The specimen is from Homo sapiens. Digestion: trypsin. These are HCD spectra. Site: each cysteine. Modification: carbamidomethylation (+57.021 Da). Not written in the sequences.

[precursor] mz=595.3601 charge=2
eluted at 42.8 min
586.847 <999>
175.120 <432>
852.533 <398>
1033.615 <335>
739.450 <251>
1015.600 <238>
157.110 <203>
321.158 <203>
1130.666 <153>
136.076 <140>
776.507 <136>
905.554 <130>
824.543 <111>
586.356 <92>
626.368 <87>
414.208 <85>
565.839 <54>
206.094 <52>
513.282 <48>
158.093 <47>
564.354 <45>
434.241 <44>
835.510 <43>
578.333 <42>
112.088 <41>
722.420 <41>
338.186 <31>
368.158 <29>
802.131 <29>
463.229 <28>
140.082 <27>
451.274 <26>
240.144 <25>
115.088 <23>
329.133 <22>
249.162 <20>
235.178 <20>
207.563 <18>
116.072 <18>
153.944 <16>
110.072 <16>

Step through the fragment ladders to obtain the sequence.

The precursor has m/z 595.3601 and charge 2+, which gives a neutral mass of 1188.706 Da.

The y series is read from the C-terminus and starts from water plus a proton (19.018):
y1 175.120: +156.102 = R
y2 338.186: +163.066 = Y
y3 451.274: +113.088 = L/I
y4 564.354: +113.080 = L/I
y6 776.507: +212.153 = possibly L/I + V
y7 905.554: +129.047 = maybe E
y8 1033.615: +128.061 = Q
Interval from the last y ion to the full peptide (MH+): 156.10 = R

For the b series, read from the N-terminus and start from a proton (1.007):
b? 414.208: +413.201 = an open gap
b? 513.282: +99.074 = V
b? 626.368: +113.086 = L/I
b? 739.450: +113.082 = L/I
b? 852.533: +113.083 = L/I
b? 1015.600: +163.067 = Y
Spacing between the final b ion and MH+ minus water: 156.10 = R

These steps get as far as RQ{129.047}VLLLYR, leaving the gaps open. L stands for leucine or isoleucine, which have the same mass.

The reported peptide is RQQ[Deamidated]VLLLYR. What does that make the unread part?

Gap 129.047 -> Q[Deamidated] (129.043)
The whole peptide comes to 1188.698 Da, against 1188.706 measured.

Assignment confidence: 0.90
Runners-up: RQ[Deamidated]QVLLLYR [0.05]
Matched peaks (best match): y1 +R 175.120, y2 +Y 338.186, y3 +L 451.274, y4 +L 564.354, y6 +VL 776.507, y7 +Q[Deamidated] 905.554, y8 +Q 1033.615, b3 +RQQ[Deamidated] 414.208, b4 +V 513.282, b5 +L 626.368, b6 +L 739.450, b7 +L 852.533, b8 +Y 1015.600, y1-18 157.110, y1-17 158.093, y2-17 321.158, y3-17 434.241, b6-17 722.420, b7-17 835.510, a7 824.543, p-18^2+ 586.356, p-17^2+ 586.847, immonium R-17 112.088, immonium Y 136.076